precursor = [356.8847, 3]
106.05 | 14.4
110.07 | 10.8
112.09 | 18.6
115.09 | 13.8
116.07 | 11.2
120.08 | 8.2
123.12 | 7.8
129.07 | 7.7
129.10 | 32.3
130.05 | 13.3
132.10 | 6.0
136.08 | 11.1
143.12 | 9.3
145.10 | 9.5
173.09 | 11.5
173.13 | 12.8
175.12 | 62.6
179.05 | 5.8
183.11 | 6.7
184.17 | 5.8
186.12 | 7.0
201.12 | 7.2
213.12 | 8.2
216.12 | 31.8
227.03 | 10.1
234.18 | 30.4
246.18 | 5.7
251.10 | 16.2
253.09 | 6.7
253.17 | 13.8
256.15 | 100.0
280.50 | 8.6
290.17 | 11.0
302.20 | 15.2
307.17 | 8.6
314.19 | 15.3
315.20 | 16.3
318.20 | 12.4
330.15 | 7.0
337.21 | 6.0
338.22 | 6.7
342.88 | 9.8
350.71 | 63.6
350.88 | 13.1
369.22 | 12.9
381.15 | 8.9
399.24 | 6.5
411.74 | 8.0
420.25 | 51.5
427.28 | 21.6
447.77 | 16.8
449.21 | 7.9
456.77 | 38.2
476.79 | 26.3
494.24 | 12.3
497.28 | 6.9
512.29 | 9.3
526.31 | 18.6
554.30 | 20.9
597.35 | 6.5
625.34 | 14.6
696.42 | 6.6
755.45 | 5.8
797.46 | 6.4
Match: [+42.0106]-GLRAGGALRR
ID confidence: very strong, 99%
Competing matches: none
Modified residues: acetylation on the N-terminus | Precursor mass error: +1.0 ppm | Bonds covered: 7 of 9 | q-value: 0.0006 | Taxon: Mus musculus | Observed mass: 1067.632 Da | Residues whose order the peaks leave open: G1-L2, L8-R9
Peak labels:
  175.12 y(1)
  315.20 y(6)++
  350.71 y(7)++
  213.12 b(2)
  369.22 b(3)
  497.28 b(5)
  554.30 b(6)
  625.34 b(7)
  447.77 b(9)++
  314.19 y(2)-NH3
  427.28 y(3)-NH3
  420.25 y(8)-NH3++
  476.79 y(9)-NH3++
  526.31 a(6)
  597.35 a(7)
  350.88 p-H2O+++
  112.09 imm R-NH3

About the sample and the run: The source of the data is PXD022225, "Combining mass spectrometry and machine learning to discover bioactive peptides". The biological source of the sample is Mus musculus. There was no protease digestion in this experiment. The spectra were recorded with HCD fragmentation.